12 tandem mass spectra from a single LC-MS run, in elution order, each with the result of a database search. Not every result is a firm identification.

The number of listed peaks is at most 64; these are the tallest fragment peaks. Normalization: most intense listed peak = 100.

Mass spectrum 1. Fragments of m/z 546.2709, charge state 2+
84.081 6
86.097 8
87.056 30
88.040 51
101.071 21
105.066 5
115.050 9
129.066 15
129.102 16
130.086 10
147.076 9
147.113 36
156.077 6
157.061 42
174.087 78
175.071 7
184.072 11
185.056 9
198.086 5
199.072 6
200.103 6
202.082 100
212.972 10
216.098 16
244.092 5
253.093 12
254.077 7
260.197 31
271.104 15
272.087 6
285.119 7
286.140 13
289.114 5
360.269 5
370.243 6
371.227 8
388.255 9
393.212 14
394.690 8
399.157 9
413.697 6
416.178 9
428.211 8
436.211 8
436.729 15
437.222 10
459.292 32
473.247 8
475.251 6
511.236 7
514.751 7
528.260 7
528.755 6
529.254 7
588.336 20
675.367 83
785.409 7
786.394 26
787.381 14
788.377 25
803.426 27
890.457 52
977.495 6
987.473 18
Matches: {"NSSQSEAQLK": 0.99}
Fragment ions:
y1 147.113
y2 260.197
y3 388.255
y4 459.292
y5 588.336
y6 675.367
y7 803.426
y8 890.457
y9 977.495
b2 202.082
b3 289.114
y1-H2O 129.102
y1-NH3 130.086
y3-H2O 370.243
y3-NH3 371.227
y7-H2O 785.409
y7-NH3 786.394
y7-H2O^2 393.212
y8-H2O^2 436.729
y8-NH3^2 437.222
b2-H2O 184.072
b2-NH3 185.056
b3-H2O 271.104
b3-NH3 272.087
a1 87.056
a2 174.087
SS-CO internal 147.076
SS-H2O internal 157.061
SS internal 175.071
SQ-H2O internal 198.086
AQ internal 200.103
SQ internal 216.098
QSEA internal 416.178
imm(K-NH3) 84.081
imm(L/I) 86.097
imm(Q) 101.071

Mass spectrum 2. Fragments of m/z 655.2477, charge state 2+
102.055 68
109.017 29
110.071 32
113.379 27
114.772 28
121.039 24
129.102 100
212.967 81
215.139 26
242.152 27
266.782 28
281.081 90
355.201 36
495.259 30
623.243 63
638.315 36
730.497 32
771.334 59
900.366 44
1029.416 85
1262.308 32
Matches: {"KPEDWDEEM(+15.99)D": 0.85}
Fragment ions:
y2 281.081
b3 355.201
b6 771.334
b7 900.366
b8 1029.416
imm(E) 102.055

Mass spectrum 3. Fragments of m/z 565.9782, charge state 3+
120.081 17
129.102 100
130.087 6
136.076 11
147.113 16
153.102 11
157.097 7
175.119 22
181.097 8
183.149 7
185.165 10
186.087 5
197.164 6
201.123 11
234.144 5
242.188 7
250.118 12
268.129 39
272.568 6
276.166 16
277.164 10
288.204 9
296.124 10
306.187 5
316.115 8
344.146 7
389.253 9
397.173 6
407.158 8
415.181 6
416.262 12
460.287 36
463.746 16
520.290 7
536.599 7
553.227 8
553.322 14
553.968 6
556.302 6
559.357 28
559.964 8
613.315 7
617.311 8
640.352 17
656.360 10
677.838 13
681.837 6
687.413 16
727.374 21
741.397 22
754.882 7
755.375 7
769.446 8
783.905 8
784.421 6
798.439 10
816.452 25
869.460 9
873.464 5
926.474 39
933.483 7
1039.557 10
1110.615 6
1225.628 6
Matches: {"KLVEDALGQTSHQLR as its M+1 isotope": 0.99}
Fragment ions:
y1 175.119
y2 288.204
y3 416.262
y4 553.322
y4^2 277.164
y5 640.352
y6 741.397
y7 869.460
y8 926.474
y8^2 463.746
y9 1039.557
y9^2 520.290
y10 1110.615
y11 1225.628
y11^2 613.315
y12^2 677.838
y13^2 727.374
y14^2 783.905
b2 242.188
b6 656.360
b7 769.446
prec-NH3^3 559.964
EDA internal 316.115
VED internal 344.146
VEDA internal 415.181

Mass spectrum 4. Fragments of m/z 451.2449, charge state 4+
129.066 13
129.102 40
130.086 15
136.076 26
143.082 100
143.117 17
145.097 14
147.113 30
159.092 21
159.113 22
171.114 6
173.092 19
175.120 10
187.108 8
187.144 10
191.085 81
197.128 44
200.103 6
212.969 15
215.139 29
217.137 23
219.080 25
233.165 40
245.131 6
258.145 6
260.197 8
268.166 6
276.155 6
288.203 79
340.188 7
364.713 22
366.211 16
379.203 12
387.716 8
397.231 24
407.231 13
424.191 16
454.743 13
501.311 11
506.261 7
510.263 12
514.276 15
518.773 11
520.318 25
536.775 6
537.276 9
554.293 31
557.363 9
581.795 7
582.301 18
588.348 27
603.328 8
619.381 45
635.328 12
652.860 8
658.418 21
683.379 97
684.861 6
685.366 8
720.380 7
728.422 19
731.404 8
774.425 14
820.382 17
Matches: {"FLTAVKM(+15.99)EHPELLEK as its M+1 isotope": 0.90}
Fragment ions:
y1 147.113
y2 276.155
y6 728.422
y6^2 364.713
y10^2 635.328
y11^2 684.861
y12^2 720.380
y13^3 514.276
b9^2 537.276
y1-H2O 129.102
y1-NH3 130.086
y2-H2O 258.145
y10-CH4SO^2 603.328
y11-CH4SO^2 652.860
a2 233.165
y11^2 13C 685.366

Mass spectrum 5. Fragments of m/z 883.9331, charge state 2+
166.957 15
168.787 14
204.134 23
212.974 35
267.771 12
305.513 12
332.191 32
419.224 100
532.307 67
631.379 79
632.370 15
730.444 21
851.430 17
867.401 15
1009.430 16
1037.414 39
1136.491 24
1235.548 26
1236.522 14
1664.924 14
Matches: {"IAEDSDC(+47.98)RVVVISGAGK": 0.35}
Fragment ions:
y2 204.134
y4 332.191
y5 419.224
y6 532.307
y7 631.379
y8 730.444
b9 1037.414
b10 1136.491
b11 1235.548
a9 1009.430

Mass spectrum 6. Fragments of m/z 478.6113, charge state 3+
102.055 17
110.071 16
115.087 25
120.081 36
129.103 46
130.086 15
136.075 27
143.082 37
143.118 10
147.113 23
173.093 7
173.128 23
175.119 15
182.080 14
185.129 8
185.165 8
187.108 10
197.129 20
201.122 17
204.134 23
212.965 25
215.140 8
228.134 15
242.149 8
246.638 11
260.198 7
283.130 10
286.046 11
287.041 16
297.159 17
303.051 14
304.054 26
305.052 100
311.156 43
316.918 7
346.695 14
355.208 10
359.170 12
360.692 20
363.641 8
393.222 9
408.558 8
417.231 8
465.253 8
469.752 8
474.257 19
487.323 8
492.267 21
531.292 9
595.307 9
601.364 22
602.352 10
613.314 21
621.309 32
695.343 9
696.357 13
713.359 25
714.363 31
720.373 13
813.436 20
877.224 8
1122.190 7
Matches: {"(+27.99)-GIRHEVININLK": 0.80}
Fragment ions:
y1 147.113
y2 260.198
y4 487.323
y5 601.364
b3 355.208
b4 492.267
b4^2 246.638
b5 621.309
b5^2 311.156
b6 720.373
b6^2 360.692
b7^2 417.231
b8^2 474.257
y1-H2O 129.103
y1-NH3 130.086
b8-H2O^2 465.253
imm(E) 102.055
imm(H) 110.071

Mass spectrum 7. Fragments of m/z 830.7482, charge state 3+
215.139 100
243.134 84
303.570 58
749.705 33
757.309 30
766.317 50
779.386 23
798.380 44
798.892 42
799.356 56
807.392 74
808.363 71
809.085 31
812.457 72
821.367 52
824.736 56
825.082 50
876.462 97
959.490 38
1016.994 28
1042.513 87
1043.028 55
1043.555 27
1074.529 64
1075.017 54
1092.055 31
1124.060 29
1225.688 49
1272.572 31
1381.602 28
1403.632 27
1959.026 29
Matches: {"ELVDDSINNVRKDDPM(+15.99)LLSSGR as its M+1 isotope": 0.90}
Fragment ions:
y8 876.462
y17^2 959.490
y18^2 1016.994
y19^2 1074.529
y20^2 1124.060
y20^3 749.705
b2 243.134
b14^2 807.392
b18^2 1042.513
y8-CH4SO 812.457
y20-CH4SO^2 1092.055
b14-H2O^2 798.380
b14-NH3^2 798.892
a2 215.139
prec-CH4SO^3 809.085
prec-NH3^3 824.736

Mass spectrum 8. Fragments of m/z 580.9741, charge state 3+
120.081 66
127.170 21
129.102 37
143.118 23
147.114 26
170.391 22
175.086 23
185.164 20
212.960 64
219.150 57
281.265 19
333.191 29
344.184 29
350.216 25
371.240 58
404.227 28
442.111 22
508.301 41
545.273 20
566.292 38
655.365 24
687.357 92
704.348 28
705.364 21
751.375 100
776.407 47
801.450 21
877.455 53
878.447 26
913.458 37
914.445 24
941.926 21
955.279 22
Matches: {"HIVSEQGITAW(+15.99)VAWK": 0.75}
Fragment ions:
y1 147.114
y2 333.191
y3 404.227
y5 705.364
y6 776.407
y7 877.455
b3 350.216
b5 566.292
b7 751.375
y1-H2O 129.102
y12-H2O^2 687.357

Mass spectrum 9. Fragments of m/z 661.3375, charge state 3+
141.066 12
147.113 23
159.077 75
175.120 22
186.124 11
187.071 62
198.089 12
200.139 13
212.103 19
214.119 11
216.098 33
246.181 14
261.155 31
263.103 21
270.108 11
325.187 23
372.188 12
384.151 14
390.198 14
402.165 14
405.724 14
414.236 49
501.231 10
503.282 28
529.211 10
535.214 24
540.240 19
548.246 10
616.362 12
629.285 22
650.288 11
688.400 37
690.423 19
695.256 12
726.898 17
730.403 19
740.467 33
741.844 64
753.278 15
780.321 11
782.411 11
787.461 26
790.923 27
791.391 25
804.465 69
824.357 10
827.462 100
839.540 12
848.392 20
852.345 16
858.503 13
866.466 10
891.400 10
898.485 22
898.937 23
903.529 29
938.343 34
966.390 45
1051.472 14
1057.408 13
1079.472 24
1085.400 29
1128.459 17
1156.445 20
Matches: unidentified

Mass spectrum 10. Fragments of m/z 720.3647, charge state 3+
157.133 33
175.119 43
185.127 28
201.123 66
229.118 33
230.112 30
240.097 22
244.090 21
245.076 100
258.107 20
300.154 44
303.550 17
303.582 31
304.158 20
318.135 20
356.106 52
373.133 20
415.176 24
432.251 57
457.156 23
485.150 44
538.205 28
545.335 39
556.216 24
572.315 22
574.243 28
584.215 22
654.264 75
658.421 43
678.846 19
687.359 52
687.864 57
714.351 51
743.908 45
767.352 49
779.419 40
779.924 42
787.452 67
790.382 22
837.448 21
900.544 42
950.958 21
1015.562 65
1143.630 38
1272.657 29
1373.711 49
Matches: {"QEDEVAITEQDLELIKER as its M+1 isotope": 0.99}
Fragment ions:
y1 175.119
y2 304.158
y3 432.251
y4 545.335
y5 658.421
y6 787.452
y7 900.544
y8 1015.562
y9 1143.630
y9^2 572.315
y10 1272.657
y11 1373.711
y11^2 687.359
y12^2 743.908
y13^2 779.419
b2 258.107
b3 373.133
y11-NH3^2 678.846
b2-H2O 240.097
b3-NH3 356.106
b4-NH3 485.150
b5-NH3 584.215
b6-H2O 654.264
b7-H2O 767.352
a2 230.112
prec-NH3^3 714.351
AI-CO internal 157.133
AI internal 185.127
EV-CO internal 201.123
EV internal 229.118
QD internal 244.090
ED internal 245.076
EVA internal 300.154
DEVA internal 415.176
y11^2 13C 687.864
y13^2 13C 779.924

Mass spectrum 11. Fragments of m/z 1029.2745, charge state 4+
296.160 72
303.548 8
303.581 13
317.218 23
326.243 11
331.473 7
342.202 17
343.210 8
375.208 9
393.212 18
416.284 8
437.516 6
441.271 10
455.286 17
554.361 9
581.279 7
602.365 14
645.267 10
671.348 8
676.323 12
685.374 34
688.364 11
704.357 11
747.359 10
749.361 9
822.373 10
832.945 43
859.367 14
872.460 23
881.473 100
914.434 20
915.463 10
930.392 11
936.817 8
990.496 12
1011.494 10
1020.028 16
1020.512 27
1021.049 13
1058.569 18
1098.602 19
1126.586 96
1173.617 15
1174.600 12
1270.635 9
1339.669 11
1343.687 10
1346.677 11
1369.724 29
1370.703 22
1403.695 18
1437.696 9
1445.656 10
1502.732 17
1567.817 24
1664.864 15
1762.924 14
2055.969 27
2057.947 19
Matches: {"IVLVDDREWPM(+15.99)GTGGQVDAPPTPPPTPVDLDLDWVLGK as its M+2 isotope": 0.85}
Fragment ions:
y3 317.218
y4 416.284
y5 602.365
y9 1058.569
y10 1173.617
y12 1369.724
y12^2 685.374
y14 1567.817
y15 1664.864
y15^2 832.945
y16^2 881.473
b3 326.243
b9 1126.586
b19 2055.969
y16-H2O^2 872.460
y19-H2O^2 1020.028
PPT internal 296.160
LDL internal 342.202
PPTP internal 393.212

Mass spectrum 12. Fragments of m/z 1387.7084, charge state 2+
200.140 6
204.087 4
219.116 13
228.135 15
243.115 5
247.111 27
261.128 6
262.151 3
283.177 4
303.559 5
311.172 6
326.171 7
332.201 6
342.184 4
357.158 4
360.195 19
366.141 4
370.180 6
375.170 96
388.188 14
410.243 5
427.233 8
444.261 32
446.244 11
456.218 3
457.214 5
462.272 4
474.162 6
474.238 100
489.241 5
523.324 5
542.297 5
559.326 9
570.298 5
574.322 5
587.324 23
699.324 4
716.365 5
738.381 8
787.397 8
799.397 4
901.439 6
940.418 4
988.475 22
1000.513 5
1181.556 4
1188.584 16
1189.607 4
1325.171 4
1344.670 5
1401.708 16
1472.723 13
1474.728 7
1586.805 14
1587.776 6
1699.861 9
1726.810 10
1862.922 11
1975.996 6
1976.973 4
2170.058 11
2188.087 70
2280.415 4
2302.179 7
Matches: {"NIM(+15.99)VIPDLYLNAGGVTVSYFEW(+15.99)LK": 0.75}
Fragment ions:
y3 462.272
y5 738.381
y6 901.439
y7 988.475
y9 1188.584
y11 1344.670
y12 1401.708
y13 1472.723
y15 1699.861
y16 1862.922
y17 1975.996
y19 2188.087
b2 228.135
b3 375.170
b4 474.238
b5 587.324
b7 799.397
b15 1586.805
y3-H2O 444.261
y19-H2O 2170.058
b3-CH4SO 311.172
b3-H2O 357.158
b4-NH3 457.214
b5-CH4SO 523.324
b5-NH3 570.298
a2 200.140
a4 446.244
a5 559.326
M(+15.99)V-CO internal 219.116
M(+15.99)V internal 247.111
IM(+15.99) internal 261.128
IPD internal 326.171
IM(+15.99)V internal 360.195

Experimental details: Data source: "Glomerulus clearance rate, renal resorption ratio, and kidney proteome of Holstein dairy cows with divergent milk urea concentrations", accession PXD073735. The biological material was derived from Bos taurus. The study asks why Holstein dairy cows with high milk urea concentrations have lower renal clearance of urea, uric acid and creatinine. It compares renal clearance and the kidney cortex and medulla proteome of 9 high-milk-urea cows with 9 low-milk-urea cows kept on the same diet. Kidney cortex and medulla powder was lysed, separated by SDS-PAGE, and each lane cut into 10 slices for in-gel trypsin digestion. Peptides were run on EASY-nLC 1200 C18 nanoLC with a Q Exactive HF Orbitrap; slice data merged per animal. Sample details: strain: German Holstein; material: kidney cortex and medulla; medium: total mixed ration, 15% crude protein. Peptides were produced with trypsin as the protease. Instrument = Q Exactive HF.